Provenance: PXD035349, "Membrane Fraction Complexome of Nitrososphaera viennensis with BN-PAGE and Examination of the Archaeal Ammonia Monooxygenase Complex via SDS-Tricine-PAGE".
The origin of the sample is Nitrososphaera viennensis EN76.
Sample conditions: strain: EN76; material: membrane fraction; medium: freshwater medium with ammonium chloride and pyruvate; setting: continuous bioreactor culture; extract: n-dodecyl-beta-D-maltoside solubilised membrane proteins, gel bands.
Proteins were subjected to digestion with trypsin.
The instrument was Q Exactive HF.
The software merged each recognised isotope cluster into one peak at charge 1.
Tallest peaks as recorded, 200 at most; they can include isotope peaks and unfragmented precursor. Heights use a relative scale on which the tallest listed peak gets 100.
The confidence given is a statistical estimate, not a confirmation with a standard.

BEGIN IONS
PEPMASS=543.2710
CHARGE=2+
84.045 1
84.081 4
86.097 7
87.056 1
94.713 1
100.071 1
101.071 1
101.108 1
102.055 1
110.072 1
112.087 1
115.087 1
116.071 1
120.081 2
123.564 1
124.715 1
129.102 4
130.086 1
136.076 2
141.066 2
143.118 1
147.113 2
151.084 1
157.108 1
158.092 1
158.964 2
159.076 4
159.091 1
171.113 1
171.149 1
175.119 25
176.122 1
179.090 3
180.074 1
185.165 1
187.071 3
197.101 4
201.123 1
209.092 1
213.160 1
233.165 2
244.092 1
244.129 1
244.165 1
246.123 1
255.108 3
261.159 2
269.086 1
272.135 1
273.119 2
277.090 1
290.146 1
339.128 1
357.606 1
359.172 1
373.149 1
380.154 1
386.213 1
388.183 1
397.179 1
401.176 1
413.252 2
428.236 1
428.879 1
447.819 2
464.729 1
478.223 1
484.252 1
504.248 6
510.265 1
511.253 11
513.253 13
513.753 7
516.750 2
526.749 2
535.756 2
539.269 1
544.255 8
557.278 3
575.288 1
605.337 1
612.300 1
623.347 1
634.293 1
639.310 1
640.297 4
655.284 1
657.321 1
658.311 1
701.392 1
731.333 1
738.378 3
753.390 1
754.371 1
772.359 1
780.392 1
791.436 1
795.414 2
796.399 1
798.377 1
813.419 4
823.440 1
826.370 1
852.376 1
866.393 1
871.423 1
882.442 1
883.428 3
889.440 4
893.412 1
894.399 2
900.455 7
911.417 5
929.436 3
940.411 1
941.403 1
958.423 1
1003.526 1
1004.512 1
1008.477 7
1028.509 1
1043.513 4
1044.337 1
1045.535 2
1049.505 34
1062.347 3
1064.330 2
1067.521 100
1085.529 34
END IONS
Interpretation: IFLDERDR, carrying a sodium ion in place of a proton (+21.982 Da) at an undetermined site (0.90)
From protein: ABC uptake transporter, substrate-binding protein (NVIE_024150, A0A060HND3); Location: 231-238; Neutral mass: 1084.527 Da
Annotated peaks:
175.119: y1
290.146: y2
575.288: y4
261.159: b2
511.253: b4
640.297: b5
796.399: b6
911.417: b7
157.108: y1-H2O
158.092: y1-NH3
272.135: y2-H2O
273.119: y2-NH3
428.236: y3-H2O
557.278: y4-H2O
478.223: y7-NH3^2+
893.412: b7-H2O
894.399: b7-NH3
233.165: a2
612.300: a5
883.428: a7
1085.529: prec
84.045: immonium E-H2O
86.097: immonium L/I
102.055: immonium E
112.087: immonium R-NH3
120.081: immonium F
176.122: y1 isotope